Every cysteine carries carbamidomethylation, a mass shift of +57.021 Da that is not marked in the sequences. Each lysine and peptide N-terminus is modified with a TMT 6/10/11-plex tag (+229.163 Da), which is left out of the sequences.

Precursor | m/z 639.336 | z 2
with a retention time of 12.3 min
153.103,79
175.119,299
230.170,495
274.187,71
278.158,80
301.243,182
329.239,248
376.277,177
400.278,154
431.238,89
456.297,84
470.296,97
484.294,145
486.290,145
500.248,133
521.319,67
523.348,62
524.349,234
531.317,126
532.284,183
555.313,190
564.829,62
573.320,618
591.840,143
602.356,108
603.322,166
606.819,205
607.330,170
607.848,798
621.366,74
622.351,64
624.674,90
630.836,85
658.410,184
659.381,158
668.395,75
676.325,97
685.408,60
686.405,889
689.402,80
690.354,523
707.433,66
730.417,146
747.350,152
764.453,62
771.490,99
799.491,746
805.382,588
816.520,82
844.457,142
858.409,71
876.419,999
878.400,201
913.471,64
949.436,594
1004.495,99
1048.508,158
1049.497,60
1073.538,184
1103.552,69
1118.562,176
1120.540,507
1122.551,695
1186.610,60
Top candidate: VAMAGANCVR
Reliability: 99%
Modified residues: only the fixed ones
Chemical formula: C49[13C]4H93N16[15N]O15S2
Calculated mass: 1276.6583 Da
Share of listed intensity explained: 24%
Bonds covered: 9 of 9
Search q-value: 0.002
Protein match: Intraflagellar transport protein 144 (IFT144, A9XPA7)
Residues: 302-311
Precursor neutral mass: 1276.657 Da
Residues whose order the peaks leave open: none
Peaks accounted for: y1+ = 175.119, intact tag = 230.170, y2+ = 274.187, a1+ = 301.243, b1+ = 329.239, b2+ = 400.278, b3+ = 531.317, b4+ = 602.356, b5+ = 659.381, y6+ = 676.325, b6+ = 730.417, y7+ = 747.350, b7+ = 844.457, y8+ = 878.400, y9+ = 949.436, b8+ = 1004.495, b9+ = 1103.552

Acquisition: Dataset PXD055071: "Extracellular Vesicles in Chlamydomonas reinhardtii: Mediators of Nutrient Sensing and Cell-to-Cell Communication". The sample comes from Chlamydomonas reinhardtii. Sample conditions: material: extracellular vesicles from culture medium. The protease here was trypsin. Instrument: Orbitrap Fusion (fragmentation by HCD).